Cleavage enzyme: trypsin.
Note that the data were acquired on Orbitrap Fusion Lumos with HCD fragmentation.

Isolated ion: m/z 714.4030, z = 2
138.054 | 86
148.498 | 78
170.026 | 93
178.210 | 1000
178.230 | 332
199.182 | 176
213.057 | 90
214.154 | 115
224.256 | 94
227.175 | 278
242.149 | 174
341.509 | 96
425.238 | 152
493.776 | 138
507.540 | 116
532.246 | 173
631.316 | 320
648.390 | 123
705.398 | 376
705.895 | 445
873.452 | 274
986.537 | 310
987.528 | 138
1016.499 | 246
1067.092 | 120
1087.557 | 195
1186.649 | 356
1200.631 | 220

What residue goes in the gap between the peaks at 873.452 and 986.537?
The gap is 113.085, which matches leucine or isoleucine (L/I), residue mass 113.084.

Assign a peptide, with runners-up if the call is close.
1. QLSILK[GG]VDQNR (0.99)

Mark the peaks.
IL-CO internal 199.182
a2 214.154
IL internal 227.175
b2 242.149
b4-NH3 425.238
y7^2 493.776
y4 532.246
y5 631.316
precursor-H2O^2 705.398
precursor-NH3^2 705.895
y6 873.452
y7 986.537
y9 1186.649